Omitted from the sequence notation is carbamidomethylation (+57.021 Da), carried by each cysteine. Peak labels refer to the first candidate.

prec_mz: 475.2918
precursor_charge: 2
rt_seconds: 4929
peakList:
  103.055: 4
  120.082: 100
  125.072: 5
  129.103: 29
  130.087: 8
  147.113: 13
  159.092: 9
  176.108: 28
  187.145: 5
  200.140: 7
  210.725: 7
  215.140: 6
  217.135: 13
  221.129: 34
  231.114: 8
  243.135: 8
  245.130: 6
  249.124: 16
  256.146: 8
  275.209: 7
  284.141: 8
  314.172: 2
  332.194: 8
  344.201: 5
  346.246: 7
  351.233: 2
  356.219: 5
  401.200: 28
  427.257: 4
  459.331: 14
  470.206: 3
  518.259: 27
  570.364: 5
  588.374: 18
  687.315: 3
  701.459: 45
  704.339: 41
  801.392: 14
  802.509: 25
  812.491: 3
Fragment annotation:
y1 147.113
y2 275.209
y3 346.246
y4 459.331
y5 588.374
y6 701.459
y6^2+ 351.233
y7 802.509
b2 249.124
y1-H2O 129.103
y1-NH3 130.087
y5-H2O 570.364
b2-H2O 231.114
b3-H2O 344.201
a2 221.129
TL-CO internal 187.145
AK internal 200.140
TL internal 215.140
LE internal 243.135
ELA internal 314.172
LEL internal 356.219
LELA internal 427.257
imm. F 120.082
Likeliest peptide: FTLELAKK [secure, 99%]
PTMs: none
Calculated mass: 948.5644 Da
Mass error: +4.9 ppm
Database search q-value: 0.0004
Observed mass: 948.569 Da
Likely co-fragmented peptide: FPWGEGQK (2+), giving b2 245.130, y3 332.194, y5 518.259, y6 704.339, y7 801.392

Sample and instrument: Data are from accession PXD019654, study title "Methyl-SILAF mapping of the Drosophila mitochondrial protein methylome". Species sampled: Drosophila melanogaster. The digesting enzyme was trypsin. Fragmented by HCD.